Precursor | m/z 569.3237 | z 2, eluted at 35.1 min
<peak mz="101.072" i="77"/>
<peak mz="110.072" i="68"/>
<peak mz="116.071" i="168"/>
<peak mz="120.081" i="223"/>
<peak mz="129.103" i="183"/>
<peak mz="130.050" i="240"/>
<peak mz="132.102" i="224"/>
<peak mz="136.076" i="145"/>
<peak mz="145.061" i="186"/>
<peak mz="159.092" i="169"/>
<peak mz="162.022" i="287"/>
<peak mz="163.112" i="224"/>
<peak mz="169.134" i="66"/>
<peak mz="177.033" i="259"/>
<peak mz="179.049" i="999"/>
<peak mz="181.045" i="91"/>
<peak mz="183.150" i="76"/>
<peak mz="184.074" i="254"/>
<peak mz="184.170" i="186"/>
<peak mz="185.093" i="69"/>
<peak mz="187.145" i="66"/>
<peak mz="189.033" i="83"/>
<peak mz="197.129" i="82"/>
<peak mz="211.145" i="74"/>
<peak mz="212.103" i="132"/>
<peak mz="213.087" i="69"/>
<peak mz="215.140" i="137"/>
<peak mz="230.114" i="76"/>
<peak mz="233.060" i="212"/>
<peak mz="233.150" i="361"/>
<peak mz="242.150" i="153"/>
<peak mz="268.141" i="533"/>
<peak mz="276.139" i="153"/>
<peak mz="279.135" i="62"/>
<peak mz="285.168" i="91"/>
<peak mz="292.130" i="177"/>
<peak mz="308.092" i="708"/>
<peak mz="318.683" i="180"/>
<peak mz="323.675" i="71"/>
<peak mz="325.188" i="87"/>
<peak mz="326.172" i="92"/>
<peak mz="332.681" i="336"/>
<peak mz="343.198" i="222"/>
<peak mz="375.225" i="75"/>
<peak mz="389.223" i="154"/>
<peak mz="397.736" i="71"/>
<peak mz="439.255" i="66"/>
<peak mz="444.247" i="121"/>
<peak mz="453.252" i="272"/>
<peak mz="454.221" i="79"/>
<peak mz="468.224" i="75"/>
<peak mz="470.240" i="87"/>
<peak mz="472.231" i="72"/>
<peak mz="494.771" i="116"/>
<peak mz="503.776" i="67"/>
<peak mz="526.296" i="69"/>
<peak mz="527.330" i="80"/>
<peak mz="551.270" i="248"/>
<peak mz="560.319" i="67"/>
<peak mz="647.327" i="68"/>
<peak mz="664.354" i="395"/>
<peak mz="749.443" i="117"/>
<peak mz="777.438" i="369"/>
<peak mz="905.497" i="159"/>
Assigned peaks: {"132.102": "y1 +L", "233.150": "y2 +T", "285.168": "b2 +QR", "551.270": "b4 +HE", "276.139": "b4²⁺", "664.354": "b5 +I", "332.681": "b5²⁺", "777.438": "b6 +I", "389.223": "b6²⁺", "905.497": "b7 +Q", "453.252": "b7²⁺", "503.776": "b8²⁺ +T", "215.140": "y2-H2O", "343.198": "y3-H2O", "268.141": "b2-NH3", "647.327": "b5-NH3", "323.675": "b5-H2O²⁺", "444.247": "b7-H2O²⁺", "494.771": "b8-H2O²⁺", "101.072": "a1", "749.443": "a6", "560.319": "precursor-H2O²⁺", "110.072": "immonium H"}
Sequence: QRHEIIQTL (99%)
Chemical formula: C49H84N16O15
Cleavages seen: 6 of 8
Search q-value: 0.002
Measured neutral mass: 1136.633 Da
Stretches of unproven order: Q1-R2, H3-E4

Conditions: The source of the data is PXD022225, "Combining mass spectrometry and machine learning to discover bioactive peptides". Biological source: Mus musculus. Peptidome map of seven metabolically active mouse tissues (liver, muscle, ileum, brain, pancreas, epididymal and subcutaneous fat) from four diabetes-research mouse groups: leptin receptor-deficient db/db versus db/+ on C57BL/KS, and C57BL/6J on low-fat versus high-fat diet, with 12 animals per group. The data were used to train a machine learning model that ranks candidate bioactive peptides, some of which were then tested for function. Heat-stabilized tissue extracted with 0.5% acetic acid or 6 M urea, 10 kDa MWCO filtration, C8 StageTips, no reduction/alkylation; nano-LC C18 160 min gradient on Q Exactive/QE HF, top6 HCD DDA. The sample: material: liver; strain: C57BL/KS; genotype: Lepr db/+; health: lean control; time: age 15 weeks. No protease was added before measurement. Which fragmentation method? HCD.